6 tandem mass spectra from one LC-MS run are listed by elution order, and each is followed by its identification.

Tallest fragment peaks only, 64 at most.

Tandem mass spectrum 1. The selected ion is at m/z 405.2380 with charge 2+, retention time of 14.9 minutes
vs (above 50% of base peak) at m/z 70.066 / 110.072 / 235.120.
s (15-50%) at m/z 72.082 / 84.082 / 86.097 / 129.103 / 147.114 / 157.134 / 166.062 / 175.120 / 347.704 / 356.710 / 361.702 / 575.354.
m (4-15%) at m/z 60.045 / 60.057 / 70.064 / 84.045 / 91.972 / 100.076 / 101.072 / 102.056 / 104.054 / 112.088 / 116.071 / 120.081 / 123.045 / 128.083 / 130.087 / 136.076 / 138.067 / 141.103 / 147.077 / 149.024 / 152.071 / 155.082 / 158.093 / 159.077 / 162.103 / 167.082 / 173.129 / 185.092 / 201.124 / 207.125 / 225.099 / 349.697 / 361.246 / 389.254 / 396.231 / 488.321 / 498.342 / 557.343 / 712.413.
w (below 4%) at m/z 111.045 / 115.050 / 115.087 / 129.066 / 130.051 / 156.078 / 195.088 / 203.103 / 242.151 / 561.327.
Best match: PHSVTLR (0.99)
Stretches of unproven order: T5-L6
Peaks accounted for: 110.07 (immonium H); 70.07 (a1); 235.12 (b2); 356.71 (y6^2); 575.35 (y5); 86.10 (immonium L/I); 175.12 (y1); 347.70 (y6-H2O^2); 72.08 (immonium V); 488.32 (y4); 207.13 (a2); 396.23 (precursor-H2O^2); 158.09 (y1-NH3); 225.10 (HS internal); 712.41 (y6); 60.05 (immonium S); 112.09 (immonium R-NH3); 201.12 (VT internal); 557.34 (y5-H2O); 389.25 (y3); 173.13 (VT-CO internal); 70.06 (immonium P)

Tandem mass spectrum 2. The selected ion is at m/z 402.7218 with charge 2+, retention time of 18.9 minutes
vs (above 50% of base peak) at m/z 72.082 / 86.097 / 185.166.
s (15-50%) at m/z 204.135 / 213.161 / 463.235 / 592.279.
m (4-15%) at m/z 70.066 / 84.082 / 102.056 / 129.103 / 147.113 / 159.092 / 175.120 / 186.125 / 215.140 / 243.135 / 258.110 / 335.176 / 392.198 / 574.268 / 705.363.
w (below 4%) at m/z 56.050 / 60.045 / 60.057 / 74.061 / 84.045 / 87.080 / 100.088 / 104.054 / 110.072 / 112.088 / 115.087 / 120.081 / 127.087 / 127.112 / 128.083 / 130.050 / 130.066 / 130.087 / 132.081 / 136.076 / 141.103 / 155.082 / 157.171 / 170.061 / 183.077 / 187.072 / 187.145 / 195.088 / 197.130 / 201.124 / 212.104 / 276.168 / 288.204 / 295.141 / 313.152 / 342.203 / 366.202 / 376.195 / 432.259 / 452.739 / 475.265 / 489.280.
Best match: VLEAGMGK (0.99)
Stretches of unproven order: none
Peaks accounted for: 72.08 (immonium V); 86.10 (immonium L/I); 185.17 (a2); 213.16 (b2); 592.28 (y6); 204.14 (y2); 463.24 (y5); 84.08 (immonium K-NH3); 129.10 (y1-H2O); 392.20 (y4); 574.27 (y6-H2O); 147.11 (y1); 705.36 (y7); 215.14 (LE-CO internal); 186.13 (y2-H2O); 335.18 (y3); 102.06 (immonium E); 258.11 (EAG internal); 243.14 (LE internal); 130.09 (y1-NH3); 104.05 (immonium M); 84.05 (immonium E-H2O); 342.20 (b3)

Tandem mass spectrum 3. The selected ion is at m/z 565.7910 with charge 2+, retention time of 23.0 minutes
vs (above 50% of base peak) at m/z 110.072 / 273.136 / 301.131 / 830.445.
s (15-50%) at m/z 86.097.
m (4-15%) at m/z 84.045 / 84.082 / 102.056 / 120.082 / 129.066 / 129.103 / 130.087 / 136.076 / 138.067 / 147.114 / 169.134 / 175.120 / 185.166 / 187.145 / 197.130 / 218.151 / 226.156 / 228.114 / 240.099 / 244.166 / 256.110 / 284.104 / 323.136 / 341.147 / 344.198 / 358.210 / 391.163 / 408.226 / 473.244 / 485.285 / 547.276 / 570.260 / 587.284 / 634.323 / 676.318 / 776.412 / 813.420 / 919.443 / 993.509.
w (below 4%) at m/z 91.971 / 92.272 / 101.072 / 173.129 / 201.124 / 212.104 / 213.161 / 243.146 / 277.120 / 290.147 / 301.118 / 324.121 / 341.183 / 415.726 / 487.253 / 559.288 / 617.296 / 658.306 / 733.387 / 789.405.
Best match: HYPVFENPK (0.99)
Stretches of unproven order: none
Peaks accounted for: 273.14 (a2); 301.13 (b2); 830.45 (y7); 110.07 (immonium H); 244.17 (y2); 120.08 (immonium F); 136.08 (immonium Y); 341.15 (ENP internal); 587.28 (PVFEN internal); 129.10 (y1-H2O); 147.11 (y1); 634.32 (y5); 358.21 (y3); 84.08 (immonium K-NH3); 84.05 (immonium E-H2O); 169.13 (PV-CO internal); 323.14 (ENP-H2O internal); 102.06 (immonium E); 993.51 (y8); 226.16 (y2-H2O); 197.13 (PV internal); 344.20 (PVF internal); 473.24 (PVFE internal); 813.42 (y7-NH3); 391.16 (FEN internal); 130.09 (y1-NH3); 487.25 (y4); 341.18 (y3-NH3); 733.39 (y6); 415.73 (y7^2); 212.10 (NP internal); 277.12 (FE internal); 617.30 (y5-NH3)

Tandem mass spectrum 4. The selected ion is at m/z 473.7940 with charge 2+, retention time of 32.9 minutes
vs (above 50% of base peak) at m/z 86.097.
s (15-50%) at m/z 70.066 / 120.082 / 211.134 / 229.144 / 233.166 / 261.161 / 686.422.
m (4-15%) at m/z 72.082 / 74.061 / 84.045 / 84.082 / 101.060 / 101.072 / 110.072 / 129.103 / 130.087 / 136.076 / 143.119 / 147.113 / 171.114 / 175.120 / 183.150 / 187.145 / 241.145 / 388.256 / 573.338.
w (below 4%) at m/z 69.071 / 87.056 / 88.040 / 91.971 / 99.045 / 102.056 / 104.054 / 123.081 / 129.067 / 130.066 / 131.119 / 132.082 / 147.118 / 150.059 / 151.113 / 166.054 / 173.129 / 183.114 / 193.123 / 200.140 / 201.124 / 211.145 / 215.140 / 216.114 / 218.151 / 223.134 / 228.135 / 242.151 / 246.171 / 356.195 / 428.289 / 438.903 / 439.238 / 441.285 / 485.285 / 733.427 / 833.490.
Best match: LFLGQGLAK (0.99)
Stretches of unproven order: G4-Q5, G6-L7
Peaks accounted for: 86.10 (immonium L/I); 233.17 (a2); 120.08 (immonium F); 686.42 (y7); 261.16 (b2); 573.34 (y6); 84.08 (immonium K-NH3); 129.10 (y1-H2O); 147.11 (y1); 84.05 (immonium Q-NH3); 101.07 (immonium Q); 143.12 (LG-CO internal); 130.09 (y1-NH3); 171.11 (LG internal); 388.26 (y4); 218.15 (y2); 833.49 (y8); 242.15 (GLA internal); 201.12 (y2-NH3); 200.14 (y2-H2O); 356.20 (LGQG internal)

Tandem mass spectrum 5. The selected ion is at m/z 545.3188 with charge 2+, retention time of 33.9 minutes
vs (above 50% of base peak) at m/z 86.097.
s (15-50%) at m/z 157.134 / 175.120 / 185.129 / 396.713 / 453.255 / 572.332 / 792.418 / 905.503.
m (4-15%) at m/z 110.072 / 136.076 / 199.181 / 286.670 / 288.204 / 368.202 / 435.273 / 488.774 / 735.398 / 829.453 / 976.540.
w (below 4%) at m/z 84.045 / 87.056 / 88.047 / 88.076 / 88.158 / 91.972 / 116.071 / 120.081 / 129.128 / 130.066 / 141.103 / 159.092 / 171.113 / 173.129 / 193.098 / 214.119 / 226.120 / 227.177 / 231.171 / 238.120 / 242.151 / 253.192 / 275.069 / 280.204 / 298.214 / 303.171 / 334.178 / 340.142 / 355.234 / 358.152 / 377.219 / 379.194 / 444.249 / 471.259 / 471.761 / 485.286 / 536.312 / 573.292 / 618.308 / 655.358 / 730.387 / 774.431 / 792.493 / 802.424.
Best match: LALGYHFLR (0.99)
Stretches of unproven order: none
Peaks accounted for: 86.10 (immonium L/I); 792.42 (y6); 185.13 (b2); 157.13 (a2); 453.26 (y7^2); 905.50 (y7); 572.33 (y4); 396.71 (y6^2); 175.12 (y1); 435.27 (y3); 488.77 (y8^2); 735.40 (y5); 136.08 (immonium Y); 288.20 (y2); 286.67 (y4^2); 110.07 (immonium H); 976.54 (y8); 368.20 (y5^2); 120.08 (immonium F); 242.15 (ALG internal); 171.11 (LG internal); 334.18 (LGY internal); 358.15 (GYH internal); 802.42 (b7); 774.43 (a7); 355.23 (b4); 298.21 (b3); 655.36 (b6); 536.31 (precursor-H2O^2); 280.20 (b3-H2O)

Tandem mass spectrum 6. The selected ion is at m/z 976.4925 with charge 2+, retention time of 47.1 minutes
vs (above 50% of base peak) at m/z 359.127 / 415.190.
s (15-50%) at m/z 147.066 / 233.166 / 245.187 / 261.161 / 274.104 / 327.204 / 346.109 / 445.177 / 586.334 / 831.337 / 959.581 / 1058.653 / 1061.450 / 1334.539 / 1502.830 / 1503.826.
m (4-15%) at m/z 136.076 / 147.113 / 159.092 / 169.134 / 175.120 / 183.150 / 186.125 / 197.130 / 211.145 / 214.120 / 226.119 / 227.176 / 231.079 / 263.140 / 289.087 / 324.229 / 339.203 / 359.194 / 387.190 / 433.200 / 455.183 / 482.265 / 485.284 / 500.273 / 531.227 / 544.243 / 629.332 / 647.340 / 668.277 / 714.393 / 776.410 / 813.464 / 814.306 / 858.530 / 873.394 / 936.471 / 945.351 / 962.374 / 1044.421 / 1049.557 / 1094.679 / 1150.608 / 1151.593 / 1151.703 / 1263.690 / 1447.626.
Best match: MQDDNQVMVSEGIIFLI (0.90)
Stretches of unproven order: M1-V7, S10-G12, I14-F15
Peaks accounted for: 1334.54 (b12); 245.19 (y2); 1061.45 (b9); 831.34 (b7); 814.31 (b7-NH3); 227.18 (y2-H2O); 945.35 (b8-NH3); 962.37 (b8); 1044.42 (b9-NH3); 1447.63 (b13)

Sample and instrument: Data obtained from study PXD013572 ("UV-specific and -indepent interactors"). Organism(s): Homo sapiens. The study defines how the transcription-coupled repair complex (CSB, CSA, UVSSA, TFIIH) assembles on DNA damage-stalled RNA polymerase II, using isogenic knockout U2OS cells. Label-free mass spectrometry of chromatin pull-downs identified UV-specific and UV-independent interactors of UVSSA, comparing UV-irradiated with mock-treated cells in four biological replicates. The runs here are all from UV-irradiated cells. The proteins underwent trypsin digestion. Instrument used: Q Exactive. Fragmentation used: HCD.